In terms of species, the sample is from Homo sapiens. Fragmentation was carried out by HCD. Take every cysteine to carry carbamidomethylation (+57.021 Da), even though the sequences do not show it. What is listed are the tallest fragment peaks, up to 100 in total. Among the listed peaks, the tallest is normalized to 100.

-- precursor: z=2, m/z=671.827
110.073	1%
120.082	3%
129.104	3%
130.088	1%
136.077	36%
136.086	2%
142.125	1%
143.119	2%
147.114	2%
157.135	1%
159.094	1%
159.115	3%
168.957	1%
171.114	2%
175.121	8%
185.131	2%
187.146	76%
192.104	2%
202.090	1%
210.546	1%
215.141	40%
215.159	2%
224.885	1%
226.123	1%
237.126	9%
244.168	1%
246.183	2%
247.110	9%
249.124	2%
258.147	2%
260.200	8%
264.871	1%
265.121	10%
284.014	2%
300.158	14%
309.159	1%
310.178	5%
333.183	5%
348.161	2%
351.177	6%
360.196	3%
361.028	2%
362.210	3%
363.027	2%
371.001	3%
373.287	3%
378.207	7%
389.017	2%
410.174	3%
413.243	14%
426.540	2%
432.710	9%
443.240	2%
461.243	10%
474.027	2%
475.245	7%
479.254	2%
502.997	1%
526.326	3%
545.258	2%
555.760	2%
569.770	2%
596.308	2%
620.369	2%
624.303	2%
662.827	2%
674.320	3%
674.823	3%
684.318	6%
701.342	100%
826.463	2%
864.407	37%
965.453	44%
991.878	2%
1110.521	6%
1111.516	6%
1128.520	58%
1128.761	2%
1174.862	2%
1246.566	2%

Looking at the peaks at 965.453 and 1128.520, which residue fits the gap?
Observed difference: 163.067. Matching residue: tyrosine (Y). Residue mass: 163.063.

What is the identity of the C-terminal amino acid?
Arginine (R)

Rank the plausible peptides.
TLYTYPENWR
Estimated probability: 99%
Next best: none close

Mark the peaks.
* 136.077 = immonium Y
* 159.094 = immonium W
* 175.121 = y1
* 187.146 = a2
* 215.141 = b2
* 237.126 = internal YT-CO
* 247.110 = internal YT-H2O
* 265.121 = internal YT
* 351.177 = y5^2
* 360.196 = b3-H2O
* 378.207 = b3
* 432.710 = y6^2
* 461.243 = b4-H2O
* 475.245 = y3
* 479.254 = b4
* 555.760 = y8-H2O^2
* 624.303 = b5-H2O
* 662.827 = parent-H2O^2
* 684.318 = y5-NH3
* 701.342 = y5
* 864.407 = y6
* 965.453 = y7
* 1128.520 = y8